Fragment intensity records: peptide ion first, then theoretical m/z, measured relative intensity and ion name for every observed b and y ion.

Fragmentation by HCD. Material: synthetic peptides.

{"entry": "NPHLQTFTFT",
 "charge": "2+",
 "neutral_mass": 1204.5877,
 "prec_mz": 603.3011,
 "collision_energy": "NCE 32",
 "mz_array": [120.066,212.103,267.134,295.656,346.180,349.162,368.182,419.714,462.246,470.238,515.250,546.280,590.305,691.352,838.421,857.440,939.468,1086.537],
 "intensity_array": [0.646,0.062,1.000,0.031,0.115,0.281,0.062,0.031,0.510,0.115,0.010,0.021,0.385,0.542,0.354,0.052,0.438,0.042],
 "annotation": ["y1","b2","y2","b5++","b6++","b3","y3","b7++","b4","b8++","y4","y9++","b5","b6","b7","y7","b8","b9"]}

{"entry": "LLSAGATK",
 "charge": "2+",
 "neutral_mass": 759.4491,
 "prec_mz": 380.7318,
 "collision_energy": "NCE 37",
 "mz_array": [147.113,227.175,248.160,319.198,376.219,447.256,534.288,647.372],
 "intensity_array": [0.420,0.150,1.000,0.220,0.510,0.250,0.790,0.160],
 "annotation": ["y1","b2","y2","y3","y4","y5","y6","y7"]}

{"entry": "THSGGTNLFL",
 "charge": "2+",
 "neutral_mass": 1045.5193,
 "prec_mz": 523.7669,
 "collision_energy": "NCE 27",
 "mz_array": [132.102,239.114,279.170,328.143,384.685,458.220,541.237,655.279,768.363,915.432],
 "intensity_array": [0.080,0.020,0.330,0.050,0.160,0.020,0.010,0.460,1.000,0.130],
 "annotation": ["y1","b2","y2","b7++","b8++","b9++","b6","b7","b8","b9"]}

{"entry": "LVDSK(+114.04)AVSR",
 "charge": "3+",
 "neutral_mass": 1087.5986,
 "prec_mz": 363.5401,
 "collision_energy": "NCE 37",
 "mz_array": [175.119,213.160,262.151,361.219,432.257,674.394,761.426,876.453],
 "intensity_array": [0.260,0.060,0.310,0.340,1.000,0.110,0.100,0.100],
 "annotation": ["y1","b2","y2","y3","y4","y5","y6","y7"]}

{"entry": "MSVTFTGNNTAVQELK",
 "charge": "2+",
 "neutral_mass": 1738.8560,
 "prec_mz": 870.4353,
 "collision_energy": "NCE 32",
 "mz_array": [147.113,219.080,260.197,318.148,389.239,419.196,517.298,566.264,587.807,616.366,667.312,687.404,788.451,838.376,902.494,1016.537,1053.467,1073.559,1174.606,1321.675,1422.722,1521.791],
 "intensity_array": [0.270,0.670,0.360,0.220,0.240,0.310,0.730,0.030,0.020,0.570,0.050,0.370,0.290,0.020,0.230,0.220,0.030,0.940,1.000,0.420,0.290,0.020],
 "annotation": ["y1","b2","y2","b3","y3","b4","y4","b5","y11++","y5","b6","y6","y7","b8","y8","y9","b10","y10","y11","y12","y13","y14"]}

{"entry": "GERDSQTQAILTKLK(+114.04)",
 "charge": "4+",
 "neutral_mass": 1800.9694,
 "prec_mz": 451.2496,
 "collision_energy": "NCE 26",
 "mz_array": [187.071,229.603,261.156,273.119,302.195,337.149,343.172,343.554,358.737,374.240,377.236,387.672,415.279,451.702,458.199,487.220,502.335,514.827,543.762,545.231,565.351,603.382,673.290,716.466,774.338,829.551,900.588,902.396,973.433,1086.517],
 "intensity_array": [0.040,0.010,0.160,0.070,0.020,0.160,0.020,0.020,0.170,0.180,0.040,0.250,0.050,0.120,0.110,0.230,0.230,0.050,0.050,0.170,0.040,0.840,0.550,1.000,0.180,0.180,0.190,0.050,0.080,0.020],
 "annotation": ["b2","b4++","y1","b5++","y4++","b6++","b3","y8+++","y5++","y2","y9+++","b7++","y6++","b8++","b4","b9++","y3","y8++","b10++","b5","y9++","y4","b6","y5","b7","y6","y7","b8","b9","b10"]}

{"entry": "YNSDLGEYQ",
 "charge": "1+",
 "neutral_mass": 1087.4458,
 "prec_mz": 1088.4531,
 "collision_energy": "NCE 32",
 "mz_array": [147.076,278.114,310.140,365.146,480.173,593.257,609.288,650.278,779.321],
 "intensity_array": [0.620,0.830,1.000,0.200,0.820,0.190,0.110,0.110,0.230],
 "annotation": ["y1","b2","y2","b3","b4","b5","y5","b6","b7"]}